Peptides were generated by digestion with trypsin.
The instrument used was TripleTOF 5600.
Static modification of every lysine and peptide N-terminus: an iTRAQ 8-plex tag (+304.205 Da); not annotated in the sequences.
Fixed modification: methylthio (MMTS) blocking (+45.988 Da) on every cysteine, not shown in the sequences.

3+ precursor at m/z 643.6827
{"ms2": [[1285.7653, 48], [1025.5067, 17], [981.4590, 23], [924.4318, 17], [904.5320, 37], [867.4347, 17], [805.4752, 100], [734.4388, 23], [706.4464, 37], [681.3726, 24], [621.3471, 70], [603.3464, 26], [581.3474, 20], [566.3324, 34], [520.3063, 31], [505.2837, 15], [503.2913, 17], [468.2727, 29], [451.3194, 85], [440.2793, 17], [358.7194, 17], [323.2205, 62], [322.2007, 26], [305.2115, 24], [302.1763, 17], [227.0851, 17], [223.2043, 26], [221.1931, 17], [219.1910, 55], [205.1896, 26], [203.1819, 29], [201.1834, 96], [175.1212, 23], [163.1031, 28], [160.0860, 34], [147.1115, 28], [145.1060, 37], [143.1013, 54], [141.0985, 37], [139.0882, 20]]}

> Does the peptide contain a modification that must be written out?
Negative.

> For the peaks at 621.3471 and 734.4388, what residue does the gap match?
The difference is 113.0917, which corresponds to leucine or isoleucine (L/I), residue mass 113.0841.

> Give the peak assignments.
b5 at 805.48, y1 at 451.32, b3 at 621.35, b6 at 904.53, b2 at 520.31, b3-H2O at 603.35, whole tag at 305.21, y3 at 681.37, b4 at 734.44, y5 at 867.43, y7 at 1025.51

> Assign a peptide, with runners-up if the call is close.
TNTLAVTGGEDDK
Estimated confidence: almost certain, 99%

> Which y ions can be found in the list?
y1, y3, y5 and y7.